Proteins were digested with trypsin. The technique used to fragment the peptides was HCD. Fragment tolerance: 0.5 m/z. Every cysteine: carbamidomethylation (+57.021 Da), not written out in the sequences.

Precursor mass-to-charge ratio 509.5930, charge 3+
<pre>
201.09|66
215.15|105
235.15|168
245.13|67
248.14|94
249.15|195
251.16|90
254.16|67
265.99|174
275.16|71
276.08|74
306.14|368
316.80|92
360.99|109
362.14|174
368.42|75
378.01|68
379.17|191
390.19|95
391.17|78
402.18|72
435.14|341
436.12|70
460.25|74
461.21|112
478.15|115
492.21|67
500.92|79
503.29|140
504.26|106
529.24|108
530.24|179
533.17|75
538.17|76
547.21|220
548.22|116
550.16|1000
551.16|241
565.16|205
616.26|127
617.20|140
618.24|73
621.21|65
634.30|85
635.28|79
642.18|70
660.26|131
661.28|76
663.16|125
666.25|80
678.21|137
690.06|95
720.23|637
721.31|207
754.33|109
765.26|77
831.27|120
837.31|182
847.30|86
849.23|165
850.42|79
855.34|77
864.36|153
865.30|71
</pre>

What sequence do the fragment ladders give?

For precursor m/z 509.5930 and charge 3+: neutral mass 1525.757 Da.

y series, C-terminal residue first, counted from water plus a proton (19.018):
y2 306.14: +287.12 = a gap, perhaps M + R, or T + W
y3 435.14: +129.00 = E
y4 550.16: +115.02 = D
y5 663.16: +113.00 = L/I
y6 720.23: +57.07 = G
y7 849.23: +129.00 = E
The last y ion falls 677.53 short of MH+, which corresponds to an unread stretch

b series, read from the N-terminus, beginning at a proton (1.007):
b2 265.99: +264.98 = a gap, perhaps H + K/Q
b3 379.17: +113.18 = L/I
b4 478.15: +98.98 = V
b5 565.16: +87.01 = S
b6 678.21: +113.05 = L/I
b 864.36: +186.15 = a gap, perhaps W, or A + D, or E + G, or S + V

These steps get as far as (264.98 Da)LVSLEGLDE(287.12 Da), leaving the gaps open. Leu and Ile weigh the same, so both are written L.

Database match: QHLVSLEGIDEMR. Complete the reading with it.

264.98 = QH (calculated 265.117)
287.12 = MR (calculated 287.142)
The whole peptide comes to 1525.756 Da, against 1525.757 measured.

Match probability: 0.99
Fragment matches: y2 = 306.14 | y3 = 435.14 | y4 = 550.16 | y5 = 663.16 | y6 = 720.23 | y7 = 849.23 | b2 = 265.99 | b3 = 379.17 | b4 = 478.15 | b5 = 565.16 | b6 = 678.21 | b8 = 864.36 | y4-NH3 = 533.17 | y7-H2O = 831.27 | b4-H2O = 460.25 | b6-H2O = 660.26 | b5-H2O or b10 2+ = 547.21 | y3 M+1 = 436.12 | y4 M+1 = 551.16 | y6 M+1 = 721.31 | y7 M+1 = 850.42 | b8 M+1 = 865.30